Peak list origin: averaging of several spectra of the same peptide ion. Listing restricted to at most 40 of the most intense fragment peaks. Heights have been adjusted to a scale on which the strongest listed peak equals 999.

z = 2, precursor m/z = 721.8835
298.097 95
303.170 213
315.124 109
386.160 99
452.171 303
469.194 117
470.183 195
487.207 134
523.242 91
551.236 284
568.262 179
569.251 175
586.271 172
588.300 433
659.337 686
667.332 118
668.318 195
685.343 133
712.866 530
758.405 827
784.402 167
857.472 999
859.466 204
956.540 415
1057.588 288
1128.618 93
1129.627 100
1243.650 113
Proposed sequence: QADATVVVAGLDQR
Reliability: almost certain
Annotation:
* 303.170 = y2
* 588.300 = y5
* 659.337 = y6
* 758.405 = y7
* 857.472 = y8
* 956.540 = y9
* 1057.588 = y10
* 1128.618 = y11
* 1243.650 = y12
* 315.124 = b3
* 386.160 = b4
* 487.207 = b5
* 586.271 = b6
* 685.343 = b7
* 784.402 = b8
* 298.097 = b3-NH3
* 469.194 = b5-H2O
* 470.183 = b5-NH3
* 568.262 = b6-H2O
* 569.251 = b6-NH3
* 667.332 = b7-H2O
* 668.318 = b7-NH3
* 712.866 = precursor-H2O++
* 1129.627 = y11 13C

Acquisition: Sample: Zea mays. Acquired with CID fragmentation.